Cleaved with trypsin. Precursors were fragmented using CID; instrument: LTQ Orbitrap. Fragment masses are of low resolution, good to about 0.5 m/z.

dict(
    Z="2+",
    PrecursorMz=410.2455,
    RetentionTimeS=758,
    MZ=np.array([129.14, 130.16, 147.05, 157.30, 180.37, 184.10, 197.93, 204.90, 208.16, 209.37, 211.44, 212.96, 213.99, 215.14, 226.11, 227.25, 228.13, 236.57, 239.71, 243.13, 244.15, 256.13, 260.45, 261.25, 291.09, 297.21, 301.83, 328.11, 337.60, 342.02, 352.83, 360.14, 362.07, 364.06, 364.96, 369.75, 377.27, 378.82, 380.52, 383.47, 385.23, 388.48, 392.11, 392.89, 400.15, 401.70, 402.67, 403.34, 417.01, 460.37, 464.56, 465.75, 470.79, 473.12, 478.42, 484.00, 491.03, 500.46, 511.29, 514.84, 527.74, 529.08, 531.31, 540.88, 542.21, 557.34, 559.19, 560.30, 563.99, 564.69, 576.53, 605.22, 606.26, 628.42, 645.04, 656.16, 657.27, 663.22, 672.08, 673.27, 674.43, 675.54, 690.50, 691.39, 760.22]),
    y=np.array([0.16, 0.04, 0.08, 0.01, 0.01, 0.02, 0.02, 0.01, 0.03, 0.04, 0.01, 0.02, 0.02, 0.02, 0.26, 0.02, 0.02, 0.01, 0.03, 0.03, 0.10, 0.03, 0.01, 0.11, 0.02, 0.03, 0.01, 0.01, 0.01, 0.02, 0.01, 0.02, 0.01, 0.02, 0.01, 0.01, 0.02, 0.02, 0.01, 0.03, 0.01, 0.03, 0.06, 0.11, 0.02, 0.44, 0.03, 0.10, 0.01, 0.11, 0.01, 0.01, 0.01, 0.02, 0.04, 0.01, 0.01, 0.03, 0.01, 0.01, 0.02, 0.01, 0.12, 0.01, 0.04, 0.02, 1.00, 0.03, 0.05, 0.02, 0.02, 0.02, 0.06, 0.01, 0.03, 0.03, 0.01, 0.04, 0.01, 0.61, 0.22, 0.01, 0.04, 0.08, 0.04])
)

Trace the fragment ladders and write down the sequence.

Precursor at m/z 410.2455 and 2+, hence neutral mass 818.476 Da.

y series, reading in from the C-terminus, initial value water plus a proton (19.018):
y1 147.05: +128.03 = K/Q
y2 261.25: +114.20 = N
y3 360.14: +98.89 = V
y 663.22: +303.08 = possibly F + R, or M(+15.99) + R
Step from the last y ion to MH+: 156.26 = R

b series | from N-terminus | start H+ (1.007):
b2 256.13: +255.12 = possibly R + V
b3 403.34: +147.21 = F
b4 460.37: +57.03 = G
b5 559.19: +98.82 = V
b6 673.27: +114.08 = N
The gap from the last b ion to the whole peptide (MH+, less water) is 128.20, which corresponds to K/Q

Given the precursor mass, the b ion at 256.13 and the y ion at 663.22 break bonds that are 98.86 apart: V

The spectrum is assigned to RVFGVNK, calculated mass 818.476 Da. The steps do not tell K from Q, so the letters chosen there are not shown by the ladders.

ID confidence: 99%
Ion assignments: 129.14 -> a1 or y1-H2O, 147.05 -> y1, 228.13 -> a2, 243.13 -> y2-H2O, 244.15 -> y2-NH3, 256.13 -> b2, 261.25 -> y2, 360.14 -> y3, 403.34 -> b3, 460.37 -> b4, 531.31 -> a5, 542.21 -> b5-NH3, 559.19 -> b5, 560.30 -> b5 M+1, 656.16 -> b6-NH3, 657.27 -> b6-NH3 M+1, 663.22 -> y6, 673.27 -> b6, 674.43 -> b6 M+1